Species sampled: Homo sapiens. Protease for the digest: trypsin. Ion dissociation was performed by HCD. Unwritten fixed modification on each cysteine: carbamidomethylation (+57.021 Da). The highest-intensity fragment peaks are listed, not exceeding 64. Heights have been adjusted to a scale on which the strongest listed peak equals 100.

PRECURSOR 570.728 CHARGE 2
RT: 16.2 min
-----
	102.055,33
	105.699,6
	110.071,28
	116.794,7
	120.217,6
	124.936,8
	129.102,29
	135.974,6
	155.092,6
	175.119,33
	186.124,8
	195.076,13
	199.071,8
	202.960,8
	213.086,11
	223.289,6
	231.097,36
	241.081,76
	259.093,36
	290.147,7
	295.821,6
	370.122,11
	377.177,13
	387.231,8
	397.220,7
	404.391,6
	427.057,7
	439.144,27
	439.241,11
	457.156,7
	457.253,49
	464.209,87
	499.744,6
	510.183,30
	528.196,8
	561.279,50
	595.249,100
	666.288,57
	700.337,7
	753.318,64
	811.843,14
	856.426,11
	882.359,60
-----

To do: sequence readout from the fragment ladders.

The neutral mass of the precursor (m/z 570.728, 2+) is 1139.441 Da.

y ladder, read from the C-terminal end, beginning with water plus a proton (19.018):
y1 175.119: +156.101 = R
y2 290.147: +115.028 = D
y3 377.177: +87.030 = S
y4 464.209: +87.032 = S
y5 595.249: +131.040 = M
y6 666.288: +71.039 = A
y7 753.318: +87.030 = S
y8 882.359: +129.041 = E
What remains between the final y ion and the whole peptide (MH+)? 258.09 = possibly E + E

What the steps support is [258.09 Da]ESAMSSDR; they leave the rest open.

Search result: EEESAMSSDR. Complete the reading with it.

258.09: EE, 258.085 by calculation
The whole peptide comes to 1139.440 Da, against 1139.441 measured.

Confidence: 99%
Labelled peaks:
* 175.12 = y1
* 290.15 = y2
* 377.18 = y3
* 464.21 = y4
* 595.25 = y5
* 666.29 = y6
* 753.32 = y7
* 882.36 = y8
* 259.09 = b2
* 241.08 = b2-H2O
* 370.12 = b3-H2O
* 457.16 = b4-H2O
* 528.20 = b5-H2O
* 102.06 = a1
* 231.10 = a2